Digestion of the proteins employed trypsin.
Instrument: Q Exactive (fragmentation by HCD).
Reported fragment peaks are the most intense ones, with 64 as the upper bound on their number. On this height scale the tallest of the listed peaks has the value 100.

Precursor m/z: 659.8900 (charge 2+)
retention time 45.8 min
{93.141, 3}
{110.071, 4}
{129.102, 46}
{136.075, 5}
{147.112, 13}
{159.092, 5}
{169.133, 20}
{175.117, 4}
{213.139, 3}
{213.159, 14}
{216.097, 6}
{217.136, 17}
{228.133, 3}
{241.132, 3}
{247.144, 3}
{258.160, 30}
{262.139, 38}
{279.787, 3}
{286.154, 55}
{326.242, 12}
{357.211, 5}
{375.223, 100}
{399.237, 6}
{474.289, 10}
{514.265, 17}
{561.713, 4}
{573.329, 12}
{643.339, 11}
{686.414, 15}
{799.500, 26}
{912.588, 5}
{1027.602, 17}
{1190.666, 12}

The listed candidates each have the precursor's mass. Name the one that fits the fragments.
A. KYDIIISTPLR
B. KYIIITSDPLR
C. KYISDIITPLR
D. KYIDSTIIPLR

Chosen: A (KYDIIISTPLR). How many b and y ions does each candidate match? 7 for A, 3 for B, 3 for C and 4 for D.

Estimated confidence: almost certain
Peak identities: 136.075 = immonium Y | 175.117 = y1 | 573.329 = y5 | 686.414 = y6 | 799.500 = y7 | 912.588 = y8 | 1027.602 = y9 | 1190.666 = y10